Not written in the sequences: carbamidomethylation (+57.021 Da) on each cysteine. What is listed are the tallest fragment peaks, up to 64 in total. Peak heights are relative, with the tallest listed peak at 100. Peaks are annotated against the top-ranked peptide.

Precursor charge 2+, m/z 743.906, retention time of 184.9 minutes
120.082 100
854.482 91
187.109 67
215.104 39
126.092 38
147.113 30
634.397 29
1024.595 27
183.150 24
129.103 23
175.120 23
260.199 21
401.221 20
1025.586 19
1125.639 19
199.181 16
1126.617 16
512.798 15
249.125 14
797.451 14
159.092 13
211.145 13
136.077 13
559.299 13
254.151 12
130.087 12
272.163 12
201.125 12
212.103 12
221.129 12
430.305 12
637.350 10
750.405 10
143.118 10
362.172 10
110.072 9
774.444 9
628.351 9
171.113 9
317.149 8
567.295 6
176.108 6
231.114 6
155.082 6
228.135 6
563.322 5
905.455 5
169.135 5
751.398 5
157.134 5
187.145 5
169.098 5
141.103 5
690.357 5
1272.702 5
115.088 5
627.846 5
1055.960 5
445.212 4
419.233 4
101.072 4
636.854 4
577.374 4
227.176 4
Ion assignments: 147.11 = y1, 260.20 = y2, 430.31 = y4, 577.37 = y5, 634.40 = y6, 797.45 = y7, 854.48 = y8, 1024.60 = y9, 512.80 = y9 2+, 1125.64 = y10, 563.32 = y10 2+, 1272.70 = y11, 636.85 = y11 2+, 215.10 = b2, 362.17 = b3, 690.36 = b6, 129.10 = y1-H2O, 130.09 = y1-NH3, 419.23 = y8-NH3 2+, 627.85 = y11-H2O 2+, 628.35 = y11-NH3 2+, 445.21 = b4-H2O, 187.11 = a2, 171.11 = int(GL), 199.18 = int(LI-CO), 221.13 = int(FT-CO), 227.18 = int(LI), 228.14 = int(K[Acetyl]G), 231.11 = int(FT-H2O), 249.13 = int(FT), 254.15 = int(TK[Acetyl]-H2O), 272.16 = int(TK[Acetyl]), 120.08 = imm. F, 126.09 = imm. K(ac)-NH3, 136.08 = imm. Y, 143.12 = imm. K(ac)
First choice: DVFTK[Acetyl]GYGFGLIK
Probability correct: 99%
Mods: acetylation on K5; Calculated monoisotopic mass: 1485.7868 Da; Protein match: Non-selective voltage-gated ion channel VDAC1 (VDAC1, P21796); Protein's organism: Homo sapiens; Precursor neutral mass: 1485.797 Da; Residues whose order the peaks leave open: D1-V2, G10-L11

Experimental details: The sample originates from Homo sapiens. Digested with trypsin. Tandem mass spectra were obtained by HCD.